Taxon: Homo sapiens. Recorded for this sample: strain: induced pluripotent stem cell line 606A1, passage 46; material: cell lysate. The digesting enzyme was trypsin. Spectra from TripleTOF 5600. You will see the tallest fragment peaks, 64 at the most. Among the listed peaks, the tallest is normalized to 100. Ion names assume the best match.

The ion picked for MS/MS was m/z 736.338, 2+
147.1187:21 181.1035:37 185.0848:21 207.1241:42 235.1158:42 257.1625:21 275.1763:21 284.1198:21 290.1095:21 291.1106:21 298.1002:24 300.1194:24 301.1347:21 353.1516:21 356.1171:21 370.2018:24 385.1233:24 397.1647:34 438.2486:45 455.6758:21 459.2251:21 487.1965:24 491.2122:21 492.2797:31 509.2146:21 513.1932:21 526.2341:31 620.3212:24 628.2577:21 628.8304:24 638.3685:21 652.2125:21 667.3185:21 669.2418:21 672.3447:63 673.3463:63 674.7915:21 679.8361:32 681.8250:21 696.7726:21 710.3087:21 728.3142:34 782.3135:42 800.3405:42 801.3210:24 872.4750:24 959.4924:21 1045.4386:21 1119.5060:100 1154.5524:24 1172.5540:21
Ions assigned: y2 (275.1763); y5 (672.3447); y7 (872.4750); y8 (959.4924); y9 (1119.5060); b3 (353.1516); b4 (513.1932); b7 (800.3405); y2-H2O (257.1625); b6-H2O (669.2418); b7-H2O (782.3135); b9-NH3++ (509.2146)
Best candidate: NTHC(+57.02)SSLPHYQK 0.90
Modified residues: carbamidomethylation on C4
Calculated monoisotopic mass: 1470.6674 Da
Cleavages seen: 5 of 11
Species: Homo sapiens
Measured neutral mass: 1470.661 Da
Order not fixed by the main ion series: N1-H3, S6-L7, P8-Y10, Q11-K12